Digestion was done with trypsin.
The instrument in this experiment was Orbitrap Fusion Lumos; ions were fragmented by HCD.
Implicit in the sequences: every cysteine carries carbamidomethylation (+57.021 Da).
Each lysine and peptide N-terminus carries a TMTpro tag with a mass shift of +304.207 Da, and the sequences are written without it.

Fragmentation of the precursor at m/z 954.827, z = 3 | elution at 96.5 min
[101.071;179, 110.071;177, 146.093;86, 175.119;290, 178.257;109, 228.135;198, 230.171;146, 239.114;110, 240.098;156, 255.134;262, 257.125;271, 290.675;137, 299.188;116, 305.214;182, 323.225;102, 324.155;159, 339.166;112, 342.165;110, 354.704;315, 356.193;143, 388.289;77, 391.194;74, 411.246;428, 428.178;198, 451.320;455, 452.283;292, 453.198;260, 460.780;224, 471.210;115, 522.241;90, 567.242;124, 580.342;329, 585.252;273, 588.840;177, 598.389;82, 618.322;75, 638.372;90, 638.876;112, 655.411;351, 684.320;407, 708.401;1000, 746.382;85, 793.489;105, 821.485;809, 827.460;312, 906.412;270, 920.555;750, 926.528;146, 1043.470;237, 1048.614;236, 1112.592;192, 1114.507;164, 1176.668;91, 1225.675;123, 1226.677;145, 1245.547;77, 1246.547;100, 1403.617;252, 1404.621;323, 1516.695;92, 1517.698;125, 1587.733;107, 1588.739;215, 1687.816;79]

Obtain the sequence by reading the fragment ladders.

Precursor neutral mass is 2861.459 Da (m/z 954.827, charge state 3+).

Series: y; read from: C-terminus; start: water plus a proton (19.018):
y1 175.119: +156.101 = R
y3 391.194: +216.075 = a gap that fits D + T, or E + S (order open)
y5 618.322: +227.128 = a gap that fits A + R, or L/I + N, or Q + V (order open)
y6 746.382: +128.060 = Q
y7 906.412: +160.030 = C(+57.02)
y8 1043.470: +137.058 = H
y9 1114.507: +71.037 = A
y10 1245.547: +131.040 = M
y12 1403.617: +158.070 = a gap that fits A + S, or G + T (order open)
y13 1516.695: +113.078 = L/I
y14 1587.733: +71.038 = A
End of the y ladder to MH+: 1274.73 = residues left unassigned

b-ion ladder, read starting at the N-terminus, from a single proton (1.007):
b1 452.283: +451.276 = F with the terminal +304.21
b2 580.342: +128.059 = Q
b3 708.401: +128.059 = Q
b4 821.485: +113.084 = L/I
b5 920.555: +99.070 = V
b6 1048.614: +128.059 = Q
b7 1176.668: +128.054 = Q

b 1176.668 plus y 1587.733 differs from the neutral mass plus two protons by 99.07 = V

Partial sequence: FQQLVQQVAL<158.070>MAHCQ<227.128><216.075>R. Each L may be isoleucine.

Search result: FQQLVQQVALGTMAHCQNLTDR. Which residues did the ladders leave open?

158.070: GT, 158.069 by calculation
227.128: NL, 227.127 by calculation
216.075: TD, 216.075 by calculation
The peptide's calculated mass is 2861.460 Da.

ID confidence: 99%
Annotation:
mz,ion
101.071,Q immonium
110.071,H immonium
175.119,y1
228.135,int. VQ
257.125,int. QQ
305.214,intact tag
356.193,int. VQQ
391.194,y3
452.283,b1
522.241,y8 2+
580.342,b2
618.322,y5
708.401,b3
746.382,y6
793.489,a4
821.485,b4
906.412,y7
920.555,b5
1043.470,y8
1048.614,b6
1114.507,y9
1176.668,b7
1245.547,y10
1246.547,y10 M+1
1403.617,y12
1404.621,y12 M+1
1516.695,y13
1517.698,y13 M+1
1587.733,y14